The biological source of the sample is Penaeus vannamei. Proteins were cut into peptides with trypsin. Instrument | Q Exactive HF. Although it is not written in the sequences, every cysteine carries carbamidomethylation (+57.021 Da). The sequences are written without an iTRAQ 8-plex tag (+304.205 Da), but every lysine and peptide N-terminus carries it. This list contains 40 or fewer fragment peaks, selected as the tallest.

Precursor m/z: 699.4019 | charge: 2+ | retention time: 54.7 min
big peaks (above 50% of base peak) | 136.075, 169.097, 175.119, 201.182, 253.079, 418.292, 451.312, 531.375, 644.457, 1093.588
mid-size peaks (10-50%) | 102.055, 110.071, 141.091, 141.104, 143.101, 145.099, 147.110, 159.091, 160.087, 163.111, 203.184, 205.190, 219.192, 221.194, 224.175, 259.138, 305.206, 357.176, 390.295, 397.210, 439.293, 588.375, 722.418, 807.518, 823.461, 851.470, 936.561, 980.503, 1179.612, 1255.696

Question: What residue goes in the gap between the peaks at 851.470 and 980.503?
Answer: The gap equals 129.033 and corresponds to glutamate (E), which has a residue mass of 129.043.

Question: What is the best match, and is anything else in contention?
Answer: LEEFLSVTR [0.99]

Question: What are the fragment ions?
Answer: 102.055 (imm(E)); 175.119 (y1); 259.138 (y2-NH3); 390.295 (a1); 418.292 (b1); 722.418 (y6); 823.461 (b4); 851.470 (y7); 980.503 (y8)

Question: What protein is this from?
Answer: Proteasome subunit alpha type (C7M84_005463, A0A3R7MGN6), residues 176 to 184.